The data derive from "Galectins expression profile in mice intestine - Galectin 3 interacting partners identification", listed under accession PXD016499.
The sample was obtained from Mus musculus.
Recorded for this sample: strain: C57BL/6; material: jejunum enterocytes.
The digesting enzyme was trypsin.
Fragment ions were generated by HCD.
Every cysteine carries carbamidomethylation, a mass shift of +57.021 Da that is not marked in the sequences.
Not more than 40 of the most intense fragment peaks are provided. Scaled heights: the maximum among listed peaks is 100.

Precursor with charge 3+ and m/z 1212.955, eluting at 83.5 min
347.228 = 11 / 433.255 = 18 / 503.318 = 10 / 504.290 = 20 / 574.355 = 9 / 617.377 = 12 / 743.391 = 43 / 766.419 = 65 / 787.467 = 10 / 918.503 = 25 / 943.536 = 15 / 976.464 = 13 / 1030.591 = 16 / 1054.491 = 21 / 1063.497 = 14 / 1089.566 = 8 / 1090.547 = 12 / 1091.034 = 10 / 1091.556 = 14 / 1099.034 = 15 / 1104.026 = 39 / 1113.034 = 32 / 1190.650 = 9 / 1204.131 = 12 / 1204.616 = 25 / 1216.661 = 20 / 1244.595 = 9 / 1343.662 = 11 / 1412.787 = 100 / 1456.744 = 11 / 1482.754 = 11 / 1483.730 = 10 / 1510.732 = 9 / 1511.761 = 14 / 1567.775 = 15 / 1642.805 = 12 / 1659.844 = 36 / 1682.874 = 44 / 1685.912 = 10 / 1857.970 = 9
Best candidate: (+26.02)-LGVHALSCHGWVLGEHGDSSVPVWSGVNVAGVSLK
P(correct): 0.75
Alternative assignments: nothing close
Measured neutral mass: 3635.843 Da
Fragment ions: 347.23: y3, 433.26: b4, 503.32: y5, 504.29: b5, 574.36: y6, 617.38: b6, 787.47: y8, 976.46: b18++, 1030.59: y11, 1054.49: b20-H2O++, 1063.50: b20++, 1091.03: y22++, 1104.03: b21-H2O++, 1113.03: b21++, 1216.66: y12, 1244.60: b11, 1343.66: b12, 1412.79: y14, 1456.74: b13, 1510.73: y29++, 1567.78: b30++, 1642.81: b15, 1685.91: y17, 1857.97: y19